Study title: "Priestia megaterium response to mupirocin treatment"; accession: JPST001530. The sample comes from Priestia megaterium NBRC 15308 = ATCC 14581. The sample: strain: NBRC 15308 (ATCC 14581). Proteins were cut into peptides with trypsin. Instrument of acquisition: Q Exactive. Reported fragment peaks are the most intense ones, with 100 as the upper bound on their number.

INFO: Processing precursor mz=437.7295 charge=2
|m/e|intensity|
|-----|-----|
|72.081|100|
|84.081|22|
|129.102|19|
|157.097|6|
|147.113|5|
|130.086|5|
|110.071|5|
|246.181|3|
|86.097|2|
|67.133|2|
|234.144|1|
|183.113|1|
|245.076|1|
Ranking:
- VGDEVEVK (prob. 0.90)
Chemical formula: C37H63N9O15
Mass error: +0.1 ppm
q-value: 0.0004
Protein match: S1 RNA binding domain protein (BG04_2357, A0A0B6ASA7)
Position in protein: 52-59
Taxon: Priestia megaterium
Annotated peaks: 147.11 [y(1)], 246.18 [y(2)], 157.10 [b(2)], 130.09 [y(1)-NH3], 129.10 [a(2)], 245.08 [int. DE], 72.08 [immonium V], 84.08 [immonium K-NH3]